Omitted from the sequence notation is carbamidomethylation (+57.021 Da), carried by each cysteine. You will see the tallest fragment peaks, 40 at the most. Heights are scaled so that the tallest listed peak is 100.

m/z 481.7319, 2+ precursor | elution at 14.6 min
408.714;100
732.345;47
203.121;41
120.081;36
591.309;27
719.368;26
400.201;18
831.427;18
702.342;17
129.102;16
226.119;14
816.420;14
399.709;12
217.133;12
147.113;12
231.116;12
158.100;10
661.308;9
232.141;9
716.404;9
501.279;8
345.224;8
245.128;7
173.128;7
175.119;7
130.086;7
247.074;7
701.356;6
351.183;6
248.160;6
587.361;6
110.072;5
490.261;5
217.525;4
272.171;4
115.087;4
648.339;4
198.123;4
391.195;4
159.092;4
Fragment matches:
- 732.345: y_6+
- 203.121: a_2+
- 231.116: b_2+
- 661.308: y_5+
- 501.279: y_4+
- 175.119: y_1+
- 272.171: y_2+
Candidate: MVACTQPR, 99%
Mods: only the fixed ones; Theoretical neutral mass: 961.4474 Da; Precursor mass error: +2.0 ppm; Intensity explained: 22%; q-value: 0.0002; Protein match: RNA helicase (A0A0F7SK63); Position in protein: 108-115; Organism: Phaffia rhodozyma

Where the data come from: Material from Phaffia rhodozyma was analysed. Experimental condition: strain: CBS 6938; genotype: wild type; material: cells; time: 12 h culture; extract: K-ε-GG ubiquitin remnant peptide enrichment. Peptides were produced with trypsin as the protease. Precursors were fragmented using HCD; instrument: Q Exactive HF-X.